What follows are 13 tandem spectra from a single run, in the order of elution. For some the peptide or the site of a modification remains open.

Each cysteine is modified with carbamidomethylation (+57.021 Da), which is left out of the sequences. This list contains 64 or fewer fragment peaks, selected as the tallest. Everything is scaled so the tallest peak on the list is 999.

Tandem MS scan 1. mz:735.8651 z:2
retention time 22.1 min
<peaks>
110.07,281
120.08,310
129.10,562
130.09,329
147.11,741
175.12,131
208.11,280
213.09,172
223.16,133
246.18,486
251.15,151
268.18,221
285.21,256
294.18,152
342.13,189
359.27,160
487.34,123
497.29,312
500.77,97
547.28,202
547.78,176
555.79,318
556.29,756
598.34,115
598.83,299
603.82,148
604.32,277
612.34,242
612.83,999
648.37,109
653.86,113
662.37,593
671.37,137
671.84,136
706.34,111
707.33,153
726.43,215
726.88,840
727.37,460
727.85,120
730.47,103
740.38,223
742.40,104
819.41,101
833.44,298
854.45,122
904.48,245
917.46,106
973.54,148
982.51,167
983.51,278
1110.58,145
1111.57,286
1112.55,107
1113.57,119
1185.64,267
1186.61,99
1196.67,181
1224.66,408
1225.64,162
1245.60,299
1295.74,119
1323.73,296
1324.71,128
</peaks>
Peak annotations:
175.12 → y1
833.44 → y8
904.48 → y9
1245.60 → y12
208.11 → b2-H2O
Likeliest peptide: QPPDEAGSAAVCLR
How sure: tentative, 50%

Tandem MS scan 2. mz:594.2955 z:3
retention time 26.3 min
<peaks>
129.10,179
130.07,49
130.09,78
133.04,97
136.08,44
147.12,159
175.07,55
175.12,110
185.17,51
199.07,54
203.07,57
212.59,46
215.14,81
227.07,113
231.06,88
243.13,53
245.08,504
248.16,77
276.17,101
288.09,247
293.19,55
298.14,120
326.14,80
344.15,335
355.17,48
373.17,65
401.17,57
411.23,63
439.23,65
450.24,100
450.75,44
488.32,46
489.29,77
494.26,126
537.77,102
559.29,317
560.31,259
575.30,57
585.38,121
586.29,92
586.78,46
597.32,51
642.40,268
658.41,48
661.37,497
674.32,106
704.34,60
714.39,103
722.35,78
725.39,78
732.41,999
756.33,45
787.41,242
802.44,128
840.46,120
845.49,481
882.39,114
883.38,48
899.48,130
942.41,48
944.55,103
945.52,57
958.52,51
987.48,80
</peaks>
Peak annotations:
175.12 → y1
488.32 → y4
585.38 → y5
293.19 → y5^2
642.40 → y6
802.44 → y7
899.48 → y8
450.24 → y8^2
722.35 → b7
882.39 → b8
575.30 → b6-H2O
704.34 → b7-H2O
133.04 → immonium C(cam)
Likeliest peptide: EALHAAECPCGPSLIR
How sure: good, 90%

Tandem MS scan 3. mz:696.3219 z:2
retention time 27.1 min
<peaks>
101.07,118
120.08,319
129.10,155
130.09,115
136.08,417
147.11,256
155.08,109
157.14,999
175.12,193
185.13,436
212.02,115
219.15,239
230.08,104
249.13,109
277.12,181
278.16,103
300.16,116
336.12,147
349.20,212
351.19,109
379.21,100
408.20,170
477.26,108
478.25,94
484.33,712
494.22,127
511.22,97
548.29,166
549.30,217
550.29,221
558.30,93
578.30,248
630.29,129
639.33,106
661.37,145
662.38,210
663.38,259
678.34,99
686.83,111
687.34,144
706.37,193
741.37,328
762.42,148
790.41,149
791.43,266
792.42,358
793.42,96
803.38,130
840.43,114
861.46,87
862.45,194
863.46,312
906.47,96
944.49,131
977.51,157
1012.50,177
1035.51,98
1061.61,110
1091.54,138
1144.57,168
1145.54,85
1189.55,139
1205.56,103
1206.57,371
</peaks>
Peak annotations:
147.11 → y1
408.20 → y3
578.30 → y5
741.37 → y6
840.43 → y7
1012.50 → y9
129.10 → y1-H2O
130.09 → y1-NH3
136.08 → immonium Y
Likeliest peptide: ESYGDVYGICTK
How sure: good, 90%

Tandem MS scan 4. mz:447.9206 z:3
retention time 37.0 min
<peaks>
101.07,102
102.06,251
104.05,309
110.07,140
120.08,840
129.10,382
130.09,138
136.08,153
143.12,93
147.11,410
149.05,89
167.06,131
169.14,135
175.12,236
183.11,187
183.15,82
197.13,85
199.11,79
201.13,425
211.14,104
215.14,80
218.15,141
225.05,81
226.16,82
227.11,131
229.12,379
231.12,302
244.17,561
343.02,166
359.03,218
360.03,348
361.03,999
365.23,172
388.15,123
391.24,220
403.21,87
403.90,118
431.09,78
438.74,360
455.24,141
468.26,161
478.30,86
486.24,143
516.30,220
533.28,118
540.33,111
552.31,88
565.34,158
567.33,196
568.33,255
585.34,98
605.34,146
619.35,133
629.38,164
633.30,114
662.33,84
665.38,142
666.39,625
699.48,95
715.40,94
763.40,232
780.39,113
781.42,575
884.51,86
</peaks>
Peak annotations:
175.12 → y1
662.33 → y5
468.26 → b4
567.33 → b5
102.06 → immonium E
Likeliest peptide: RPDVVLETAWR
How sure: fair, 70%

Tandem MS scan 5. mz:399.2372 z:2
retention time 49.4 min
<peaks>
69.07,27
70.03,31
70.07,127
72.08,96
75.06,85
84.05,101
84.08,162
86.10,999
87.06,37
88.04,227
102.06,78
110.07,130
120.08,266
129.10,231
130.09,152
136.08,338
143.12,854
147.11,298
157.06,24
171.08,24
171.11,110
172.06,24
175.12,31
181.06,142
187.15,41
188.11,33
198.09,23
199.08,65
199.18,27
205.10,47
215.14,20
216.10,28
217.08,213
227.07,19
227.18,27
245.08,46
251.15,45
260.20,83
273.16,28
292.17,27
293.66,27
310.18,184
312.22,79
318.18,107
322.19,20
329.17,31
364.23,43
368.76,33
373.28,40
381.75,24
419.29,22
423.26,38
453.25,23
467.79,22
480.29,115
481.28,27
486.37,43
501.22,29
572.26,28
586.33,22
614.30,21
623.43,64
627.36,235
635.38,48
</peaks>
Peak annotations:
147.11 → y1
310.18 → y2
423.26 → y3
480.29 → y4
627.36 → y5
171.11 → b2
318.18 → b3
129.10 → y1-H2O
130.09 → y1-NH3
292.17 → y2-H2O
143.12 → a2
205.10 → int FG
84.08 → immonium K-NH3
86.10 → immonium L/I
120.08 → immonium F
136.08 → immonium Y
Likeliest peptide: GIFGLYK
How sure: good, 95%

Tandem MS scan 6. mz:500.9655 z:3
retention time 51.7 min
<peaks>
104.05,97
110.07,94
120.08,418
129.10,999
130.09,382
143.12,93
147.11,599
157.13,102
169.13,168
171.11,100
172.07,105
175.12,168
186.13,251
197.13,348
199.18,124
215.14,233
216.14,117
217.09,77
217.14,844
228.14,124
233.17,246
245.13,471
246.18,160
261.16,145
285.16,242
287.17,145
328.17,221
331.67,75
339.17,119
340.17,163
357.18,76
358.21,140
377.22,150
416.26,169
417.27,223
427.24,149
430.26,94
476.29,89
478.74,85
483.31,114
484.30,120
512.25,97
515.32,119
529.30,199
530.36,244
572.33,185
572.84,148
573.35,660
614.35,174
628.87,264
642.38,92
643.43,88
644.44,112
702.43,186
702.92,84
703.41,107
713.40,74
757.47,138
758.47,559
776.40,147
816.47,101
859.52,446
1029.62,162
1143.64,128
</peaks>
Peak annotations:
147.11 → y1
246.18 → y2
377.22 → y3
476.29 → y4
573.35 → y5
287.17 → y5^2
758.47 → y7
859.52 → y8
430.26 → y8^2
1029.62 → y10
515.32 → y10^2
1143.64 → y11
572.33 → y11^2
628.87 → y12^2
702.43 → y13^2
245.13 → b2
358.21 → b3
129.10 → y1-H2O
130.09 → y1-NH3
512.25 → b5-NH3
217.14 → a2
143.12 → int GL-CO
169.13 → int PV-CO
171.11 → int GL
172.07 → int NG
186.13 → int GK
197.13 → int PV
228.14 → int LN
233.17 → int FL-CO
261.16 → int FL
285.16 → int LNG
328.17 → int PVM
427.24 → int PVMV
104.05 → immonium M
120.08 → immonium F
Likeliest peptide: PFLNGLTGKPVMVK
How sure: firm, 99%

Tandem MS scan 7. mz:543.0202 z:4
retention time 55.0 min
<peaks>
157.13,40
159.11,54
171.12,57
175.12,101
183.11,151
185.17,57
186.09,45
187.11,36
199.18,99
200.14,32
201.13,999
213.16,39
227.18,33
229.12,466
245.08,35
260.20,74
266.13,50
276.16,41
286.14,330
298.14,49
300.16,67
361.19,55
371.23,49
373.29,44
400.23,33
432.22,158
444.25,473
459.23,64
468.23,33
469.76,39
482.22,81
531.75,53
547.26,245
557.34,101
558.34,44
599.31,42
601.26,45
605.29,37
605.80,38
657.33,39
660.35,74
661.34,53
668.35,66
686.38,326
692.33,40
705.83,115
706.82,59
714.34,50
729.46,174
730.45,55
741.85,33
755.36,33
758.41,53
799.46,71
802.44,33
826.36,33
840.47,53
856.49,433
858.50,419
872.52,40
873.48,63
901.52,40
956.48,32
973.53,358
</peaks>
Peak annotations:
175.12 → y1
361.19 → y3
432.22 → y4
547.26 → y5
660.35 → y6
266.13 → b2
601.26 → b5
826.36 → b8
482.22 → b9^2
531.75 → b10^2
605.29 → b11^2
705.83 → b14^2
755.36 → b15^2
Likeliest peptide: HQGFMPGAHVFSGGVLDAADR
How sure: good, 90%

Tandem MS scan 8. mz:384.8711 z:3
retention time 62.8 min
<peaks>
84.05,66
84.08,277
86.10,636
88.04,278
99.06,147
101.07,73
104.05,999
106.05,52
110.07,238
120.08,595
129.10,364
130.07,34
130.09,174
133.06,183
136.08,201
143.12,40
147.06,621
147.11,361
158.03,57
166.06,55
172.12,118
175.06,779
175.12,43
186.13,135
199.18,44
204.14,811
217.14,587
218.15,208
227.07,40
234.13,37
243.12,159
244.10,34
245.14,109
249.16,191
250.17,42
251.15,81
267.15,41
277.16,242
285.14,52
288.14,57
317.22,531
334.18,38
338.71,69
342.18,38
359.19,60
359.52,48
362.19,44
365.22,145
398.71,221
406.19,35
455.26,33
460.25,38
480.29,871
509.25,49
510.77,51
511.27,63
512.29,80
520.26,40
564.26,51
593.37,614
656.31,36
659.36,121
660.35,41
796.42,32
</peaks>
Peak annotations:
147.11 → y1
218.15 → y2
365.22 → y3
512.29 → y4
659.36 → y5
796.42 → y6
398.71 → y6^2
455.26 → y7^2
244.10 → b2
129.10 → y1-H2O
130.09 → y1-NH3
510.77 → y8-NH3^2
227.07 → b2-NH3
88.04 → a1
84.05 → immonium Q-NH3
84.08 → immonium K-NH3
86.10 → immonium L/I
101.07 → immonium Q
110.07 → immonium H
120.08 → immonium F
511.27 → y8-NH3^2 iso1
Likeliest peptide: DQIHFFFAK
How sure: firm, 99%

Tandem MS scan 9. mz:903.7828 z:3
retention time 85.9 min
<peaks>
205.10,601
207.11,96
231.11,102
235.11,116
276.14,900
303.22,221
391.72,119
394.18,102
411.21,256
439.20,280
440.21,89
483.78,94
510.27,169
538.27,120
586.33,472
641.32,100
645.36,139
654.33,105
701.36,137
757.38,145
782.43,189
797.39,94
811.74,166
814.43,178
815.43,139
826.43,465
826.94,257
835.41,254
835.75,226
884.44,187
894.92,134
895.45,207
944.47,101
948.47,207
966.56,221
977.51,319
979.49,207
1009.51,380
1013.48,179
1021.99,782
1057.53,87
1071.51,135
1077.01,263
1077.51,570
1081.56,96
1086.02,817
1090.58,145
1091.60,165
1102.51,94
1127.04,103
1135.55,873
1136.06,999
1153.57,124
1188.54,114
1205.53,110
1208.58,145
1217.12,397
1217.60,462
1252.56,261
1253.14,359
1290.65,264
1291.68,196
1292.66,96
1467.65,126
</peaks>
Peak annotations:
303.22 → y2
645.36 → y5
782.43 → y6
391.72 → y6^2
966.56 → y8
483.78 → y8^2
1081.56 → y9
641.32 → y11^2
826.43 → y14^2
948.47 → y16^2
1021.99 → y17^2
1136.06 → y19^2
1217.60 → y20^2
1253.14 → y21^2
205.10 → b2
276.14 → b3
439.20 → b4
538.27 → b5
1013.48 → y17-NH3^2
1077.51 → y18-H2O^2
1127.04 → y19-H2O^2
1208.58 → y20-H2O^2
411.21 → a4
510.27 → a5
207.11 → int AY-CO
235.11 → int AY
Likeliest peptide: GFAYVQ(deam)FEDVRDAEDALHNLDRK
How sure: good, 85%
Other possibilities: GFAYVQFEDVRDAEDALHNLDRK with an M+1 precursor - speculative, 10%

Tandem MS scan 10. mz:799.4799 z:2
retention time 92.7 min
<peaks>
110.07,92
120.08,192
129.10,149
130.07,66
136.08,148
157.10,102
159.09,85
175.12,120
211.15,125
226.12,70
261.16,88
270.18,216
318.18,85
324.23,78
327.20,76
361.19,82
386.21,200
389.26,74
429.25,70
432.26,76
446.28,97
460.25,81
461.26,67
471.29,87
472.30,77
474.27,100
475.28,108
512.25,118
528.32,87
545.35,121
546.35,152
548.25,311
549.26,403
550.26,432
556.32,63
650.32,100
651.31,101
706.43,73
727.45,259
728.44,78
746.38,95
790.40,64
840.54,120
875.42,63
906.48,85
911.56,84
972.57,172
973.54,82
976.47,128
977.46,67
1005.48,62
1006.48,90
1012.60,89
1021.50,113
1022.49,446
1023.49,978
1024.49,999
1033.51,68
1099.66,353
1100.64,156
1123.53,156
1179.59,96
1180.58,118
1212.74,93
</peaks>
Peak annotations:
175.12 → y1
727.45 → y6
840.54 → y7
1099.66 → y10
1212.74 → y11
386.21 → b4
Likeliest peptide: LSNAISTALPLTQLR
How sure: good, 90%

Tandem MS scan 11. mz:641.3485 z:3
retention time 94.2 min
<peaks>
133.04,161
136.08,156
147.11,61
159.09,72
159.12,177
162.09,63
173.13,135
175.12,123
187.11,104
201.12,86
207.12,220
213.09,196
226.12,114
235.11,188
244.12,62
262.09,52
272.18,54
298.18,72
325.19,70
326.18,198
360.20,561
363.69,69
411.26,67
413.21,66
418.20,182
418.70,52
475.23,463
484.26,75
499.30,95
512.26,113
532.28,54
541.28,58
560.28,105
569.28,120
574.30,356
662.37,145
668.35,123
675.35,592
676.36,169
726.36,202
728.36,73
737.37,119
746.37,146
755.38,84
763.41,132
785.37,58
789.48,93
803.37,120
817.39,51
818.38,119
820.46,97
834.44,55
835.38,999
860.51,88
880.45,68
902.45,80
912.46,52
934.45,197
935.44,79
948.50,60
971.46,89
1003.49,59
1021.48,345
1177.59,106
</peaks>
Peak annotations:
175.12 → y1
272.18 → y2
499.30 → y4
662.37 → y5
763.41 → y6
948.50 → y8
298.18 → b3
411.26 → b4
136.08 → immonium Y
Likeliest peptide: PSLLITDSFNATYVQPR
How sure: good, 90%

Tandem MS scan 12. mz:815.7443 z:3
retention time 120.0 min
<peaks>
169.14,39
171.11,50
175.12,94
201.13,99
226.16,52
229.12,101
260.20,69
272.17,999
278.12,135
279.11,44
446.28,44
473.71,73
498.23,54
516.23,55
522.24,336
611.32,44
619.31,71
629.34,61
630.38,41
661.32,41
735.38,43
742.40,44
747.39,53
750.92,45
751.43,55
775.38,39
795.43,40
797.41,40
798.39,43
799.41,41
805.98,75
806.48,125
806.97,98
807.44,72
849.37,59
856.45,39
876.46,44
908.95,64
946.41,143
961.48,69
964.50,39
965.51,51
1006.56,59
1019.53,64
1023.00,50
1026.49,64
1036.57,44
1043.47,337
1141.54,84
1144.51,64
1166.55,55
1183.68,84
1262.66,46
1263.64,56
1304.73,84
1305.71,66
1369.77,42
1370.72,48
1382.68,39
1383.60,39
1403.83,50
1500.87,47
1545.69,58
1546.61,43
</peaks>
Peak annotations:
175.12 → y1
272.17 → y2
629.34 → y5
742.40 → y6
856.45 → y7
1019.53 → y8
1262.66 → y10
965.51 → y15^2
1023.00 → y16^2
1166.55 → y19^2
171.11 → b2
516.23 → b5
908.95 → b15^2
611.32 → y5-H2O
498.23 → b5-H2O
Likeliest peptide: LGTEDLYDYIDKYNIELDPR
How sure: firm, 99%

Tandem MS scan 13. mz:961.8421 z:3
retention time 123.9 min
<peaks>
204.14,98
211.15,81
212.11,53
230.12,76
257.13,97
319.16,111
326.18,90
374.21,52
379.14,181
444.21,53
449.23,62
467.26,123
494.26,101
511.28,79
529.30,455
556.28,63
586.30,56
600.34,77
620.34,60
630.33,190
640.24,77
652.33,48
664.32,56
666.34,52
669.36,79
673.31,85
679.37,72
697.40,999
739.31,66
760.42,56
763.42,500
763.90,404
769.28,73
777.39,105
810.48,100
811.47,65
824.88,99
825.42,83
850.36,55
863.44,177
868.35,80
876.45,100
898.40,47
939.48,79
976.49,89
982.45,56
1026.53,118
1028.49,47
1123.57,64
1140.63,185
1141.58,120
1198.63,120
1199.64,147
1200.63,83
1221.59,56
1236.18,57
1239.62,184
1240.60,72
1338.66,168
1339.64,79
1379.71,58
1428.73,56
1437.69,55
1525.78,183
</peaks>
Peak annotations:
204.14 → y2
449.23 → y5
664.32 → y7
976.49 → y10
666.34 → y13^2
1428.73 → y14
1525.78 → y15
763.42 → y15^2
863.44 → y17^2
556.28 → b5
669.36 → b6
652.33 → b6-NH3
1339.64 → b12-H2O
1437.69 → b13-NH3
Likeliest peptide: IQENALPM(ox)MLAEPPQNLIAQSQSGTGK with an M+1 precursor
How sure: speculative, 20%
Other possibilities: IQENALPMM(ox)LAEPPQNLIAQSQSGTGK with an M+1 precursor - speculative, 15%

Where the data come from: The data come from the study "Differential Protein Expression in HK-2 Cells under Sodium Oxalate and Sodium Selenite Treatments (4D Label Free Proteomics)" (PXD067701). Biological source: Homo sapiens. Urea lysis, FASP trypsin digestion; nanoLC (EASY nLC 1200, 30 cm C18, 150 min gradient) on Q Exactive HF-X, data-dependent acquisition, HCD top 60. The sample: strain: HK-2; material: cells. Digestion enzyme: trypsin. Peptides were fragmented with HCD.